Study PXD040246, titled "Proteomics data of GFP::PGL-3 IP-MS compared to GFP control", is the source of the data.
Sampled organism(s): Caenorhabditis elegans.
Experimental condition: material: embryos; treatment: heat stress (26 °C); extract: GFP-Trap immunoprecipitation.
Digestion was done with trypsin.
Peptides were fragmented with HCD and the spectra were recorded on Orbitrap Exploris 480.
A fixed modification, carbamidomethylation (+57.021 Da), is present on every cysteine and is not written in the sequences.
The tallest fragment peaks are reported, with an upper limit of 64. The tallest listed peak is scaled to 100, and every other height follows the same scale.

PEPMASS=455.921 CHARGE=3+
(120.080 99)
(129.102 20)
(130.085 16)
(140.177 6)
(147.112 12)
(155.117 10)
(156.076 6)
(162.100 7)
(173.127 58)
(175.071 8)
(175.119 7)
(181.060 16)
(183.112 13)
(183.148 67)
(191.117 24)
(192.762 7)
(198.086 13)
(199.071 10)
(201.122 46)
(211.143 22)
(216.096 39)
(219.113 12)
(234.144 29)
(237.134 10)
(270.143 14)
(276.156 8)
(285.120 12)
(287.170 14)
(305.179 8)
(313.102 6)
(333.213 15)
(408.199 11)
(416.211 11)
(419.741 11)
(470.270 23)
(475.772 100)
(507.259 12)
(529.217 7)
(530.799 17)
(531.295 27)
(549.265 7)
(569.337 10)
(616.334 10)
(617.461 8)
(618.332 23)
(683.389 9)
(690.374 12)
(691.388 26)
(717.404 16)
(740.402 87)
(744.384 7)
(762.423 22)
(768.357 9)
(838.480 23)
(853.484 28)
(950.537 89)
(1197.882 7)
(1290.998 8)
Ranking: {"LSSQPIGNVHVSK": "99%"}
Formula: C59H100N18O19
Bonds covered: 9 of 12
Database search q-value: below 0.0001
Protein: Translation initiation factor eIF2B subunit epsilon (eif-2bepsilon, Q18994)
Position in protein: 431-443
Neutral mass: 1364.741 Da
Order not shown by the fragments: L1-S2, S3-Q4, G7-N8
Annotation: y1 147.112 | y2 234.144 | y3 333.213 | y4 470.270 | y5 569.337 | y7 740.402 | y8 853.484 | y9 950.537 | y9 2+ 475.772 | b2 201.122 | b4 416.211 | y1-H2O 129.102 | y1-NH3 130.085 | y10-H2O 2+ 530.799 | b2-H2O 183.112 | b3-H2O 270.143 | a2 173.127 | int(SS) 175.071 | int(PI-CO) 183.148 | int(SQ-H2O) 198.086 | int(PI) 211.143 | int(SQ) 216.096 | int(VH) 237.134 | int(GNVH) 408.199 | int(PIGNVH) 618.332